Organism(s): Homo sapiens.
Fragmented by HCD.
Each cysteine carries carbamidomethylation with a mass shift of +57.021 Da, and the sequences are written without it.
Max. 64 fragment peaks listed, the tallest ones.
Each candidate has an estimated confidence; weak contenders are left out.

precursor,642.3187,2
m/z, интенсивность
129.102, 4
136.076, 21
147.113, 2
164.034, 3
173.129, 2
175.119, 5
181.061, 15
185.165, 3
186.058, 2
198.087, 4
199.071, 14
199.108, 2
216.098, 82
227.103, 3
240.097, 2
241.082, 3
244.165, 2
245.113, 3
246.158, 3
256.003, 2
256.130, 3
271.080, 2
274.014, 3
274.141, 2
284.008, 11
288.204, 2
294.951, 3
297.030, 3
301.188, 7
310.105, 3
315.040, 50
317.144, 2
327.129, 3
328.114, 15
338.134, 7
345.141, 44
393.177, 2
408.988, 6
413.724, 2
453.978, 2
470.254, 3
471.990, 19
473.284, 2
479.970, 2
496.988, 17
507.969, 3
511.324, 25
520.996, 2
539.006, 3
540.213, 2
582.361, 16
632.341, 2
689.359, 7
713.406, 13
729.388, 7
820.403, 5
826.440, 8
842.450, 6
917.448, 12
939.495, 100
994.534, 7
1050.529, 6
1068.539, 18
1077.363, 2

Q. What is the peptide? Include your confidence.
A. {"SQEPEMAPLGPK": "firm, 99%"}

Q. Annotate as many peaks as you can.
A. 147.11 y1, 244.17 y2, 301.19 y3, 511.32 y5, 582.36 y6, 713.41 y7, 842.45 y8, 939.50 y9, 470.25 y9^2+, 1068.54 y10, 216.10 b2, 345.14 b3, 129.10 y1-18, 1050.53 y10-18, 198.09 b2-18, 199.07 b2-17, 327.13 b3-18, 328.11 b3-17, 317.14 a3, 199.11 internal-EP-28, 227.10 internal-EP